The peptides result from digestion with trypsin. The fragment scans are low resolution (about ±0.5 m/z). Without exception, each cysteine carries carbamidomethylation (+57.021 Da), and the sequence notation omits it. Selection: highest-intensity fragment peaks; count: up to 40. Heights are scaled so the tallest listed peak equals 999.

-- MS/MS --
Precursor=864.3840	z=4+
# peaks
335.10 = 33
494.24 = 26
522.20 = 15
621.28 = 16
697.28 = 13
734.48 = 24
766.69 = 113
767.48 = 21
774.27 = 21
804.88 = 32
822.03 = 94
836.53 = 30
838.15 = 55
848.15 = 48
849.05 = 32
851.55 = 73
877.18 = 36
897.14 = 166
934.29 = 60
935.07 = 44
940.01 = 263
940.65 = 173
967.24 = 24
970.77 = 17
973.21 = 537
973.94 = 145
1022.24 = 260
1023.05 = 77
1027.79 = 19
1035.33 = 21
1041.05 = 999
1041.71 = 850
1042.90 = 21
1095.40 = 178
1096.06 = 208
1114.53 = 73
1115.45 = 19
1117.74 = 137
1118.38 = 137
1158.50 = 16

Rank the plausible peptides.
1. NGYGFVEFEDSRDADDAVYELNGKELCGER - secure, 99%

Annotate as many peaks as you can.
734.48: y12++
877.18: y15++
766.69: y20+++
804.88: y21+++
940.01: y24+++
973.21: y25+++
1022.24: y26+++
1041.05: y27+++
1095.40: y28+++
335.10: b3
1158.50: b10
897.14: y23+++ or b8-NH3

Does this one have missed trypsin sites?
Uncut after R12 and K24; total 2.